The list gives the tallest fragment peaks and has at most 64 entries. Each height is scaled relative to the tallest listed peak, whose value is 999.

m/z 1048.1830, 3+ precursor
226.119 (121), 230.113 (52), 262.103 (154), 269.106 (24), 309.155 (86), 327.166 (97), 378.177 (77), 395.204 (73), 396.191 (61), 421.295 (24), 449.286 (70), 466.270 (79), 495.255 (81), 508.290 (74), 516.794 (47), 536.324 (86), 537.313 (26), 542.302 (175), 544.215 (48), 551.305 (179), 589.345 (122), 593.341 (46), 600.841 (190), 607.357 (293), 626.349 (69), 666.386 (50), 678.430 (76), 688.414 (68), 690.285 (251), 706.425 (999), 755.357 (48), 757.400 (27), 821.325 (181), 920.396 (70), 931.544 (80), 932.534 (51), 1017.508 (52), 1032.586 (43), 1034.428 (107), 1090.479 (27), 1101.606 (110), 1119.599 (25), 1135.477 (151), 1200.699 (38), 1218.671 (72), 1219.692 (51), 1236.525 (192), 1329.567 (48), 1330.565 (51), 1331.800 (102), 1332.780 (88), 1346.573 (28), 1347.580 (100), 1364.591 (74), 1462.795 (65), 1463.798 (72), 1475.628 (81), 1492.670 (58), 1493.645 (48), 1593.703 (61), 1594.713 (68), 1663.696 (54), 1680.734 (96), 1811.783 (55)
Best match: VVIHSAVPQTSVLMSTQQTTNVMHAGYDQ
Assignment confidence: about even, 50%
Lower-ranked matches: VVIHSAVPQTSVIMSTQQTTNVMHAGYDQ - about even, 50%
The I/L forms fit the peaks equally well.
Peak annotations for the leading candidate: 226.119 is PQ internal, 230.113 is QT internal, 262.103 is y2, 269.106 is MH internal, 309.155 is PQT-H2O internal, 327.166 is PQT internal, 395.204 is HSAV internal, 421.295 is a4, 449.286 is b4, 466.270 is b9^2, 508.290 is b10-NH3^2, 516.794 is b10^2, 536.324 is b5, 551.305 is b11-H2O^2, 589.345 is b6-H2O, 600.841 is b12-H2O^2, 607.357 is b6, 626.349 is PQTSVL internal, 666.386 is b13^2, 678.430 is a7, 688.414 is b7-H2O, 690.285 is y6, 706.425 is b7, 821.325 is y7, 920.396 is y8, 931.544 is b9, 1032.586 is b10, 1034.428 is y9, 1101.606 is b11-H2O, 1119.599 is b11, 1135.477 is y10, 1218.671 is b12, 1236.525 is y11, 1346.573 is y12-H2O, 1347.580 is y12-NH3, 1364.591 is y12, 1462.795 is b14, 1463.798 is b14 13C, 1475.628 is y13-NH3, 1492.670 is y13, 1593.703 is y14, 1594.713 is y14 13C, 1663.696 is y15-NH3, 1680.734 is y15, 1811.783 is y16

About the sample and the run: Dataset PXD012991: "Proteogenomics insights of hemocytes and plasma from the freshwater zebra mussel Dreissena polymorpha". The sample under study is from Dreissena polymorpha. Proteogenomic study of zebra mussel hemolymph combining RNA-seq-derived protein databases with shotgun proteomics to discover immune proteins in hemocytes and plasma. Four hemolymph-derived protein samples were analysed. Protein cleavage by trypsin. MS/MS acquired on Q Exactive.